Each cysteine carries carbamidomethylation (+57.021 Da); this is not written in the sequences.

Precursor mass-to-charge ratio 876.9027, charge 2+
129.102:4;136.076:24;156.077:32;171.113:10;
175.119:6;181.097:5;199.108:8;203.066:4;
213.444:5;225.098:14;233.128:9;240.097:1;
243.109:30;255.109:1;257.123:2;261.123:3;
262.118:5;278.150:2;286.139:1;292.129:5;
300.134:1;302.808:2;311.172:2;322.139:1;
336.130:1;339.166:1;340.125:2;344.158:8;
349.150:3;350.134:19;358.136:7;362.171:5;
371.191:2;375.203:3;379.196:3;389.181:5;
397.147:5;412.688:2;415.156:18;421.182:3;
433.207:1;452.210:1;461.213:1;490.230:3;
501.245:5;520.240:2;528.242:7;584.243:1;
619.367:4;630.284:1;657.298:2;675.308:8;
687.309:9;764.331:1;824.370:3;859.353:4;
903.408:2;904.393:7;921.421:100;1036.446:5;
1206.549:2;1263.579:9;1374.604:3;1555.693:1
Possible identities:
* TPYQGAVDPHGEYYR 99%
Mods: none
Error: +0.3 ppm
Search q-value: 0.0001
From protein: Protein GLC8 (GLC8, P41818)
Species: Saccharomyces cerevisiae
Order not fixed by the main ion series: T1-P2, A6-V7
Marked peaks: y7 (921.421), Imm-Y (136.076), int GEY (350.134), a2 (171.113), y5 (687.309), y11 (1263.579), int PY-CO (233.128), b3-H2O (344.158), b2 (199.108), y7-NH3 (904.393), y1 (175.119), b3 (362.171), y8 (1036.446), int PYQ (389.181), b2-H2O (181.097), int YQ (292.129), y3 (501.245), int YQG (349.150), y6 (824.370), int PY (261.123), y12-NH3 (1374.604), int PHGE (421.182), b4 (490.230), y7-H2O (903.408), int QGA (257.123), y10 (1206.549), int PHGEY (584.243), y7-H2O^2+ (452.210), y7^2+ (461.213), y4 (630.284), int AVD (286.139)

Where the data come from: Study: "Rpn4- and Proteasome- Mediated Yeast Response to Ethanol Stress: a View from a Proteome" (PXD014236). This sample is of Saccharomyces cerevisiae origin. Baker's yeast strains (wild type, RPN4 deletion, and reduced-proteasome PRE1 promoter mutant) were exposed briefly to ethanol. The proteomes were compared to see how the ubiquitin-proteasome system and Rpn4 shape the ethanol stress response. Conditions of this sample: medium: YPD. The sample was digested using trypsin. MS used: Q Exactive HF.